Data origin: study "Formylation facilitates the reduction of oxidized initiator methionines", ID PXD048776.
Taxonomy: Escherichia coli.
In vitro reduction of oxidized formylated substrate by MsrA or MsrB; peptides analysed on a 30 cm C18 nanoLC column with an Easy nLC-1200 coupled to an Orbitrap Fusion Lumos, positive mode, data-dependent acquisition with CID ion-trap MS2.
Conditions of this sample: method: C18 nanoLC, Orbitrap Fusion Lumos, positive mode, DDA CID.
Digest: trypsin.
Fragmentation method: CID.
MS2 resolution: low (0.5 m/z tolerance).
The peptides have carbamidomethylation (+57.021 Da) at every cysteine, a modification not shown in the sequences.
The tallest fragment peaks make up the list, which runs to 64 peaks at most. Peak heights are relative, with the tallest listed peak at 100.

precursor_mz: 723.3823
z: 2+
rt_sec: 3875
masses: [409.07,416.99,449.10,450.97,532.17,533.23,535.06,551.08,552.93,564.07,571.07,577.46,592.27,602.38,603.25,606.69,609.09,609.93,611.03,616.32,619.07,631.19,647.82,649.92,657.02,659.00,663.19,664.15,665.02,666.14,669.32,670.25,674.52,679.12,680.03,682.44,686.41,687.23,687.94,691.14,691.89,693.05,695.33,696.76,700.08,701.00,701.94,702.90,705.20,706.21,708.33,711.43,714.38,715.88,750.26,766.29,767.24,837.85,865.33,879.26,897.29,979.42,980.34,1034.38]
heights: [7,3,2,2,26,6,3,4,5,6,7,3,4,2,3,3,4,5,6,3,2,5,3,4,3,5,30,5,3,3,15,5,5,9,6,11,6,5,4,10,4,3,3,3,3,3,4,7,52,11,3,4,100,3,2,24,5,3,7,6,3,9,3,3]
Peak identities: 532.17 = y4 | 679.12 = y5 +M(ox) | 766.29 = y6 +S | 865.33 = y7 +V | 979.42 = y8 +N | 449.10 = b4-H2O | 564.07 = b5-NH3 | 663.19 = b6-NH3 | 750.26 = b7-NH3 | 897.29 = b8-NH3 | 714.38 = precursor-H2O++ | 533.23 = y4 M+1 | 664.15 = b6-NH3 M+1 | 980.34 = y8 M+1
Leading candidate: QPLQNVSM(ox)PFLR - secure, 99%
Modified residues: oxidation on M8 | Molecular formula: C64H104N18O18S | Error: +0.3 ppm | Intensity explained: 45% | Bonds covered: 5 of 11 | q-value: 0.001 | Source protein: Pimeloyl-[acyl-carrier protein] methyl ester esterase (bioH, P13001) | Protein's organism: Escherichia coli | Residues whose order the peaks leave open: Q1-Q4, P9-R12